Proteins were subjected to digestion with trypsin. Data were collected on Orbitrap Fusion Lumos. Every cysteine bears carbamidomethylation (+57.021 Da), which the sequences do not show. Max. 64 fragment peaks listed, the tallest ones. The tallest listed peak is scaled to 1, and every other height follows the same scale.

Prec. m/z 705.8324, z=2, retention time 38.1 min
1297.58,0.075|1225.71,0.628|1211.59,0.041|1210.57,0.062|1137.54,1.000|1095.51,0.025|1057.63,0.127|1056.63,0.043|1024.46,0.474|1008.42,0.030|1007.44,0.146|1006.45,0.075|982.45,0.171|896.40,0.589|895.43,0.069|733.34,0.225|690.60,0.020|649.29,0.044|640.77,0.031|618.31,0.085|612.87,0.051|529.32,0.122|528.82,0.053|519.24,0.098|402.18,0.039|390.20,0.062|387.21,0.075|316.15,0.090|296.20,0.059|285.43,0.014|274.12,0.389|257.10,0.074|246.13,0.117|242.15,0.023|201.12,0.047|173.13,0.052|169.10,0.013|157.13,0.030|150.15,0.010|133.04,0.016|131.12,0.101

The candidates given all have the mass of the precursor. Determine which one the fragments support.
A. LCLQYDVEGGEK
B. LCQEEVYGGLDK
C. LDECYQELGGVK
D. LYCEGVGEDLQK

Candidate A: LCLQYDVEGGEK. b and y ion matches: 11 for A, 5 for B, 2 for C and 2 for D.

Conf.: 0.99
Ions assigned: 390.20 is y4 | 519.24 is y5 | 618.31 is y6 | 733.34 is y7 | 896.40 is y8 | 1024.46 is y9 | 1137.54 is y10 | 1297.58 is y11 | 649.29 is y11++ | 274.12 is b2 | 387.21 is b3 | 316.15 is y3-NH3 | 1006.45 is y9-H2O | 1007.44 is y9-NH3 | 246.13 is a2 | 402.18 is int. CLQ | 133.04 is imm(C(cam))